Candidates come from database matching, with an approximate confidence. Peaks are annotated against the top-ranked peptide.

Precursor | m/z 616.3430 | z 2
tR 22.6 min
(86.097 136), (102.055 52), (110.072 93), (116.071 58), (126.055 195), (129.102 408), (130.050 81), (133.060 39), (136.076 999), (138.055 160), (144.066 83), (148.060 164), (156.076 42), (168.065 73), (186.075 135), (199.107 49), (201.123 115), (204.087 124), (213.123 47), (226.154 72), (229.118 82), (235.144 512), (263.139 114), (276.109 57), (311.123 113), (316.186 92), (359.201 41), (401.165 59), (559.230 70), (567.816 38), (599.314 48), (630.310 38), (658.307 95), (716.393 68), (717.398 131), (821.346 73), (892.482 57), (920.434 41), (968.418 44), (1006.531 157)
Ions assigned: Y immonium = 136.08, y1 = 148.06, y8 = 1006.53, L/I immonium = 86.10, y2 = 311.12, y1-H2O = 130.05, b2 = 226.15, y7 = 892.48, E immonium = 102.06, y9(2+) = 567.82
Possible peptides:
- PKNAQILRYE, confident, 99%
Elemental formula: C55H90N16O16 | Share of listed intensity explained: 37% | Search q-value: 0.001 | Protein: Uncharacterized protein (HERILL_LOCUS6159, A0A7R8UM20) | Order not fixed by the main ion series: A4-R8

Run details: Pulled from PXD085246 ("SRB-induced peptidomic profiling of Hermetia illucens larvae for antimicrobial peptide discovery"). The sample under study is from Hermetia illucens. The study looks for antimicrobial peptides that black soldier fly larvae make when challenged with the sulfate-reducing bacterium Desulfovibrio vulgaris. Fifth-instar larvae injected with D. vulgaris were compared with untreated control larvae by peptidomics, and upregulated peptides were screened as antimicrobial candidates. Sample conditions: material: whole larvae; time: fifth-instar larvae, 24 h after challenge; treatment: untreated control; extract: 8 M urea lysate, ultrafiltration filtrate (peptides). The peptides went into the measurement without being digested by a protease. Which instrument and fragmentation? Q Exactive HF-X and HCD.